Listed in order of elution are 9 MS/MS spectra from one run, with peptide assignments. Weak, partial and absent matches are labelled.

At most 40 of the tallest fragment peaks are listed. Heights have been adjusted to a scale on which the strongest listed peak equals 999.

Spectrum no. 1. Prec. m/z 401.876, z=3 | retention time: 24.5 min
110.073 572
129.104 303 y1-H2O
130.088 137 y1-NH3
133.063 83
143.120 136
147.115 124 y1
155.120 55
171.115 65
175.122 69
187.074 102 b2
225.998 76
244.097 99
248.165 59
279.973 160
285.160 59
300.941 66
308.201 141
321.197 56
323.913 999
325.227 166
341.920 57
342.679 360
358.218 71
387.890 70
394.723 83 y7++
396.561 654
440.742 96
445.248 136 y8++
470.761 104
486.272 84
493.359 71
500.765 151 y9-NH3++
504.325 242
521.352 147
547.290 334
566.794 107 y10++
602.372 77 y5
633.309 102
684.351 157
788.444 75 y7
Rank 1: AN(deam)QTGEALRDK (prob. 0.90)

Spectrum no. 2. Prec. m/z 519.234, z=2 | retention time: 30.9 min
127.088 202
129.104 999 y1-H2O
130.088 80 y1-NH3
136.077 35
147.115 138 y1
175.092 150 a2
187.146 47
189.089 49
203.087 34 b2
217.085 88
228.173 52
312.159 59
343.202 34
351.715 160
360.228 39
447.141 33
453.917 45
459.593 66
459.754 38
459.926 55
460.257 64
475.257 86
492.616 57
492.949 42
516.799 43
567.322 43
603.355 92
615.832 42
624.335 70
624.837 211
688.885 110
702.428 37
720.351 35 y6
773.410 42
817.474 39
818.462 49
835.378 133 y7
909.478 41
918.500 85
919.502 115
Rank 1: AMDTN(deam)DIEK (prob. 0.45)

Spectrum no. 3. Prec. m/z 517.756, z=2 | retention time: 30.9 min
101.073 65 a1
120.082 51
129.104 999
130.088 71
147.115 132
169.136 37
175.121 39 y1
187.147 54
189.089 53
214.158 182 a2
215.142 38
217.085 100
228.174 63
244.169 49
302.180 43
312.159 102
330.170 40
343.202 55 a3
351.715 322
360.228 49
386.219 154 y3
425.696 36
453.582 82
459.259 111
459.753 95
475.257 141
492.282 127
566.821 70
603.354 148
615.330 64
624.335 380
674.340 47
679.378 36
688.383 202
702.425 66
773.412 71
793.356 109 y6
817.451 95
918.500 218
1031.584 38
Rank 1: (cam)-AIEYDPNR (prob. 0.25)

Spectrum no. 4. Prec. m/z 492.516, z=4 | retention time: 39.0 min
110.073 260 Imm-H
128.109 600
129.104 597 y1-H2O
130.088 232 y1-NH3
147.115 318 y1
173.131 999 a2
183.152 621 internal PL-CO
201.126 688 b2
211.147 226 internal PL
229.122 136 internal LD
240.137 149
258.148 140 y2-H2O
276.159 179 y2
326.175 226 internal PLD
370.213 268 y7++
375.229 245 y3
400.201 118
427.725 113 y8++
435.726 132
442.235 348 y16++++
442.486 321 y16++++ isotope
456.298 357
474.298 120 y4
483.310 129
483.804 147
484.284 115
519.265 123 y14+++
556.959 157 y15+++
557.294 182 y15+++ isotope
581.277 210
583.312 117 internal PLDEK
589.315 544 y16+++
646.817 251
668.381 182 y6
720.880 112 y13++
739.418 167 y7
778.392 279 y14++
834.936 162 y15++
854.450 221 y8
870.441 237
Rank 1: VTPLDEKTDLDAGHVVEK as its M+1 isotope (prob. 0.99)

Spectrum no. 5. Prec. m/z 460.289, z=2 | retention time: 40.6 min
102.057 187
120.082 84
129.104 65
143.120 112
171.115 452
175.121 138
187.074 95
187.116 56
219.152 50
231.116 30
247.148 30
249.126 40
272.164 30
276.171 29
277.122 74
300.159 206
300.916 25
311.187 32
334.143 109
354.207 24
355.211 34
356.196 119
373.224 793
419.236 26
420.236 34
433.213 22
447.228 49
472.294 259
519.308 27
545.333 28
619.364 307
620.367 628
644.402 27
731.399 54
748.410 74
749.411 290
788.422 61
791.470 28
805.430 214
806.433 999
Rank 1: no confident match

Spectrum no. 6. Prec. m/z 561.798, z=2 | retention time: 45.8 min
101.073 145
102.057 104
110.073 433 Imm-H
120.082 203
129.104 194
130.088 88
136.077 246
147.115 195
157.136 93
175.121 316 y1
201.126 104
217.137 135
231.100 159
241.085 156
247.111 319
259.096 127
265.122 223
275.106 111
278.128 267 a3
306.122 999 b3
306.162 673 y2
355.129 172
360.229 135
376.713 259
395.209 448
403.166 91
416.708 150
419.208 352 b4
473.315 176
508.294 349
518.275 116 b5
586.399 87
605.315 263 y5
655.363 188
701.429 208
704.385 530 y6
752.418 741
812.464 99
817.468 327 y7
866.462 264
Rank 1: AN(-nh3)HIVALDMR (prob. 0.70)

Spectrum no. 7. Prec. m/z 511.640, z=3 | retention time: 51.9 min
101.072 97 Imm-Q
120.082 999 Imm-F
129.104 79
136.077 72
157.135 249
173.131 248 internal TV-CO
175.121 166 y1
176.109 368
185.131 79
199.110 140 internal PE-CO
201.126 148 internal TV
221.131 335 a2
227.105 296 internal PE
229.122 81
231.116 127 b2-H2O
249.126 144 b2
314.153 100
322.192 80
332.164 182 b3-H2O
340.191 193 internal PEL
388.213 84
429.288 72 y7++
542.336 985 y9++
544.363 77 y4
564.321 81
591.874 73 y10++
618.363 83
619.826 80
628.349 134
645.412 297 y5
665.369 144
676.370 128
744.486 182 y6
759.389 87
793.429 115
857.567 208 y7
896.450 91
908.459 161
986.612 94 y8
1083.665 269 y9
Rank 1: FTTVPELVTQLKR as its M+1 isotope (prob. 0.99)

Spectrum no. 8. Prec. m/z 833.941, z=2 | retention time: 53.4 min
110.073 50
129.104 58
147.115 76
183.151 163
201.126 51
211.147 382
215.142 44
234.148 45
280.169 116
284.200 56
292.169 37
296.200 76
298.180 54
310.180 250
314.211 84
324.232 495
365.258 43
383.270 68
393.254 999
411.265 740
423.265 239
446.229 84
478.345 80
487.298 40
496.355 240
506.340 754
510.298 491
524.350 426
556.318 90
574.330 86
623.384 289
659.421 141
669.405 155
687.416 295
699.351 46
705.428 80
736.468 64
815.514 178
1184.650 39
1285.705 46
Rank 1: no peptide assigned

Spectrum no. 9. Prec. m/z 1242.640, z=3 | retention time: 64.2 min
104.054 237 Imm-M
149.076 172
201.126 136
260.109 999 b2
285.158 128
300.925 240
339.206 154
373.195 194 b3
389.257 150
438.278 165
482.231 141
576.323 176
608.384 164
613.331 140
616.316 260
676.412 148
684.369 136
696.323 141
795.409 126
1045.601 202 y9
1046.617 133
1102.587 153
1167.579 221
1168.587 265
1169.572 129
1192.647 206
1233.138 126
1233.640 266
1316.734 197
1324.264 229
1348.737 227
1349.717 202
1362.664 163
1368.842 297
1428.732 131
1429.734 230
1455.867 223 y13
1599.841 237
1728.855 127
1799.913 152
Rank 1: MQIGASEDMDPIGIHTADSLSVSPILTIQDQLISK as its M+2 isotope (prob. 0.45); MQIGASEDMDPIGIHTADSLSVSPILTIQDQ(deam)LISK as its M+1 isotope (prob. 0.05)

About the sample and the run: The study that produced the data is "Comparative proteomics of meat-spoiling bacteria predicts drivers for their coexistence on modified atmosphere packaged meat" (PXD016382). Recorded for this sample: material: bacterial cells; medium: meat simulation medium; time: exponential growth phase. Proteolysis: trypsin. Spectra from Q Exactive HF-X, fragmentation method HCD.